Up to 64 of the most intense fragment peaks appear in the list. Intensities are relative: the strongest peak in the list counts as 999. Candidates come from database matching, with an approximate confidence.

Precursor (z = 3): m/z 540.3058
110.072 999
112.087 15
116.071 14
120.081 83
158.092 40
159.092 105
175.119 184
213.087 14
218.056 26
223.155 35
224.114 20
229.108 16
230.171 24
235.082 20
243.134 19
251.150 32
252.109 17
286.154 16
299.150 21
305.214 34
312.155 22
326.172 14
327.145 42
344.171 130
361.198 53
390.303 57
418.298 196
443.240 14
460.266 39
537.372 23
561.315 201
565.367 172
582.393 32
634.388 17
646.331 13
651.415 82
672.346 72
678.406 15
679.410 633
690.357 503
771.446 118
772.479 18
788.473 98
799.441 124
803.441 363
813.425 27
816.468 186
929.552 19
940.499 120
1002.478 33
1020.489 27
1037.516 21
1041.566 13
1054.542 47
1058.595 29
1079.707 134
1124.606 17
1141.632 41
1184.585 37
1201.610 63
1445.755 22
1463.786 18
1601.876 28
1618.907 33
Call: [TMTpro]-LFNHLETVWR [0.99]
Monoisotopic mass: 1617.8952 Da
Precursor mass error: +0.2 ppm
Backbone bonds with an ion: 9 of 9
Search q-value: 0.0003
Taxon: Python bivittatus
Neutral mass: 1617.896 Da
Peak assignments: 110.07 is Imm-H, 112.09 is Imm-R-17, 120.08 is Imm-F, 158.09 is y1-17, 159.09 is Imm-W, 175.12 is y1, 223.16 is internal HL-28, 224.11 is internal NH-28, 243.13 is internal LE, 251.15 is internal HL, 252.11 is internal NH, 286.15 is internal VW, 305.21 is tag ion, 344.17 is y2-17, 361.20 is y2, 390.30 is a1, 418.30 is b1, 443.24 is y3-17, 460.27 is y3, 537.37 is a2, 561.32 is y4, 565.37 is b2, 651.42 is a3, 672.35 is y5-18, 679.41 is b3, 690.36 is y5, 788.47 is a4, 799.44 is b4-17, 803.44 is y6, 816.47 is b4, 929.55 is b5, 940.50 is y7, 1037.52 is y8-17, 1041.57 is b6-17, 1054.54 is y8, 1058.60 is b6, 1141.63 is b7-18, 1184.59 is y9-17, 1201.61 is y9, 1618.91 is precursor

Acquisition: Sample: Python bivittatus. Recorded for this sample: material: heart ventricle tissue; mixed: pooled feeding timepoints (TMT multiplex). Protease: trypsin. MS/MS acquired on Q Exactive HF-X. Note that fragments of known charge are reported as if singly charged.